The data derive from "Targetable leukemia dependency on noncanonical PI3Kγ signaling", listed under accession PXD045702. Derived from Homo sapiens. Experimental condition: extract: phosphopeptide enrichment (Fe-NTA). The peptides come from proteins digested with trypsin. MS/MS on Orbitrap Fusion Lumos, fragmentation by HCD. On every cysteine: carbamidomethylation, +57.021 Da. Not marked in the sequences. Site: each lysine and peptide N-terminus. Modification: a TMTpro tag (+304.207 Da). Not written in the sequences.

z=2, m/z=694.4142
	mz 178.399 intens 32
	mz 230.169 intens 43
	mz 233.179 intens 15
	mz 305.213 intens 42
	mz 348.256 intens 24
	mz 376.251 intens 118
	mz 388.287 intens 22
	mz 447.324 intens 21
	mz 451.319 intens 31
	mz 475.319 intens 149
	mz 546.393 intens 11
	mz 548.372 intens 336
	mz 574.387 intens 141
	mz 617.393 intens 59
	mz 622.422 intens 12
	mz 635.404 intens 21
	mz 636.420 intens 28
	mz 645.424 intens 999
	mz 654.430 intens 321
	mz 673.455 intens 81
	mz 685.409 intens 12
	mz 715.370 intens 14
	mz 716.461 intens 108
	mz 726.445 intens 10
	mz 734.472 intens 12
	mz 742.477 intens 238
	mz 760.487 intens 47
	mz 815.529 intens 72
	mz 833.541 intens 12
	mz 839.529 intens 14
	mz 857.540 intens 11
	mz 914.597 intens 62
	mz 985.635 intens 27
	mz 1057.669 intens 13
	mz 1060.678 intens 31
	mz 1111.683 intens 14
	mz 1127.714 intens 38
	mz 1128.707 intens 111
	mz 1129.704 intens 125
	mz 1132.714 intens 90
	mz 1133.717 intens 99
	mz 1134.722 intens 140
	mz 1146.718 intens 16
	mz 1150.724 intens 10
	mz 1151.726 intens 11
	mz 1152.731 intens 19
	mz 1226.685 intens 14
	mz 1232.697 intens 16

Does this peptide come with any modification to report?
Yes. What should be reported: phosphorylation on S5.

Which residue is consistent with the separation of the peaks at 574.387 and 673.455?
It works out to 99.068, which fits valine (V) (residue mass 99.068).

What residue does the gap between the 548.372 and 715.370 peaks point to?
The residue mass of serine (S) with phosphorylation is 166.998, which matches the gap of 166.998.

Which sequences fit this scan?
1. AVVVS(ph)PK: 0.99

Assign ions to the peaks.
tag ion = 305.21; a(1) = 348.26; b(1) = 376.25; a(2) = 447.32; y(1) = 451.32; b(2) = 475.32; a(3) = 546.39; y(2) = 548.37; b(3) = 574.39; y(3)-H3PO4 = 617.39; precursor-H3PO4++ = 645.42; b(4) = 673.46; precursor-H2O++ = 685.41; y(3) = 715.37; y(4)-H3PO4 = 716.46; b(5)-H3PO4 = 742.48; y(5)-H3PO4 = 815.53; b(6)-H3PO4 = 839.53; y(6)-H3PO4 = 914.60

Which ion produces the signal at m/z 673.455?
That's b(4) at m/z 673.455, in other words the first 4 residues (AVVV), charge 1+.

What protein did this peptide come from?
Cyclin-K (CCNK, O75909), residues 336 to 342 (shared; other genes: 1).

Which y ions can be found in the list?
y1, y2 and y3.